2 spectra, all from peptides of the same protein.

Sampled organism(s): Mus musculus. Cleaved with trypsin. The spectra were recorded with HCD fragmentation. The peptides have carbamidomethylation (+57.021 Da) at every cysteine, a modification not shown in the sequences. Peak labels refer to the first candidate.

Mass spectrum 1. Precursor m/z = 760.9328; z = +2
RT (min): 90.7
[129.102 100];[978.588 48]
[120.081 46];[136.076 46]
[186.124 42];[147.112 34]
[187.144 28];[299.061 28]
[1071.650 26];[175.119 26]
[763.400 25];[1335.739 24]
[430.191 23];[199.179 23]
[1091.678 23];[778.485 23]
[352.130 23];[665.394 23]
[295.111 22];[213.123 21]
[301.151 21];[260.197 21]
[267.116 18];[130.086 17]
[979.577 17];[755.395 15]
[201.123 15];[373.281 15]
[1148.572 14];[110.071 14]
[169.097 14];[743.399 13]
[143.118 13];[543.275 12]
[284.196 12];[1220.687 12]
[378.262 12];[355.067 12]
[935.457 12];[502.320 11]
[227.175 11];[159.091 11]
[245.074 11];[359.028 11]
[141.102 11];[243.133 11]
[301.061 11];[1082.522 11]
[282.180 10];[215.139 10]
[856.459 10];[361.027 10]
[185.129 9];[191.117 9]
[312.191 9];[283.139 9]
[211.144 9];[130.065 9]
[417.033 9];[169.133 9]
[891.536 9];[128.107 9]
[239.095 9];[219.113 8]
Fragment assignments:
y(1) 147.11
y(2) 260.20
y(3) 373.28
y(4) 502.32
y(5) 665.39
y(6) 778.49
y(8) 978.59
y(9) 1091.68
y(11) 1335.74
b(2) 186.12
b(3) 301.15
b(4) 430.19
b(5) 543.28
b(7) 743.40
b(10) 1148.57
y(1)-H2O 129.10
y(1)-NH3 130.09
b(2)-NH3 169.10
b(3)-H2O 283.14
imm(Y) 136.08
Likeliest peptide: GKDELSLLYELLK, secure

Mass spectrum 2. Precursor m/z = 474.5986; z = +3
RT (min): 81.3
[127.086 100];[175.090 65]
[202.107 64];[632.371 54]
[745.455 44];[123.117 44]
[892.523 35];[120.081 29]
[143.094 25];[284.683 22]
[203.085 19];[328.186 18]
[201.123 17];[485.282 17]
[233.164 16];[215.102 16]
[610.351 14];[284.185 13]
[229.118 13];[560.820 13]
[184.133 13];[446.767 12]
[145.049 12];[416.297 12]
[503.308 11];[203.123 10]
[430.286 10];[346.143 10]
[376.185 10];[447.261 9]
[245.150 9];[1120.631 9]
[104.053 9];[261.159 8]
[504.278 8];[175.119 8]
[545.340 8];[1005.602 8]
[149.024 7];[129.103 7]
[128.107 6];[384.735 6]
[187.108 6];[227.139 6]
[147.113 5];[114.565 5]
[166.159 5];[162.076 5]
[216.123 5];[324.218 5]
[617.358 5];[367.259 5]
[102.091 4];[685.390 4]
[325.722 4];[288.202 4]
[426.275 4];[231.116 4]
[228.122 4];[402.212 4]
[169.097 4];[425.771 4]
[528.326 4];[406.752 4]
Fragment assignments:
y(1) 147.11
y(3) 416.30
y(4) 545.34
y(5) 632.37
y(6) 745.46
y(7) 892.52
y(7)^2+ 446.77
y(8) 1005.60
y(8)^2+ 503.31
y(9) 1120.63
y(9)^2+ 560.82
y(10)^2+ 610.35
b(2) 203.09
y(1)-H2O 129.10
a(2) 175.09
internal VDL 328.19
internal MVD 346.14
internal DLF 376.19
imm(M) 104.05
imm(F) 120.08
Likeliest peptide: AMVDLFLSELRK, secure

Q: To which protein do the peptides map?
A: Myosin XVB (Myo15b, I7HPW8).